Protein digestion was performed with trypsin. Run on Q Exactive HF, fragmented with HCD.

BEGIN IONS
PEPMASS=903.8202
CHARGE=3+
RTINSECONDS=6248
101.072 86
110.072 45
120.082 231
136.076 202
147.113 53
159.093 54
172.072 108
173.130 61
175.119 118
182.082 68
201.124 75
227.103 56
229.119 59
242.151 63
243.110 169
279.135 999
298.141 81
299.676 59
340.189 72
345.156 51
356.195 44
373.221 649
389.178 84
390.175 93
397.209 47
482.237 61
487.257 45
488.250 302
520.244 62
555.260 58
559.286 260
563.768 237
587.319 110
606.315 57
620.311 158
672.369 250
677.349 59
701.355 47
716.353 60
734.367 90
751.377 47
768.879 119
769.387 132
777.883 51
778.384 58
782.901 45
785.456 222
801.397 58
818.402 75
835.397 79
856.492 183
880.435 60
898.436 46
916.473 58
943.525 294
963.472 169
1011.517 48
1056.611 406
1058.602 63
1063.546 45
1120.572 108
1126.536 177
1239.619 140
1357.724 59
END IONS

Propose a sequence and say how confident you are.
NDIQHAGVQYILDSVISALLADPTR
Estimated confidence: 0.99
Alternatives: n/a

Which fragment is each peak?
373.22 (y3), 1056.61 (y10), 488.25 (y4), 943.53 (y9), 559.29 (y5), 672.37 (y6), 563.77 (b10++), 785.46 (y7), 136.08 (immonium Y), 856.49 (y8), 1126.54 (b10), 963.47 (b9), 620.31 (b11++), 1239.62 (b11), 769.39 (b14-H2O++ isotope), 768.88 (b14-H2O++), 175.12 (y1), 734.37 (b13++), 101.07 (immonium Q), 201.12 (internal IS), 242.15 (internal IQ), 482.24 (b9++), 173.13 (internal IS-CO), 229.12 (internal DI), 778.38 (b14++ isotope), 555.26 (b10-NH3++), 777.88 (b14++), 397.21 (internal LADP), 110.07 (immonium H), 356.20 (y3-NH3)

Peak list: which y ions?
y1, y3, y4, y5, y6, y7, y8, y9 and y10.

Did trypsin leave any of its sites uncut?
None present.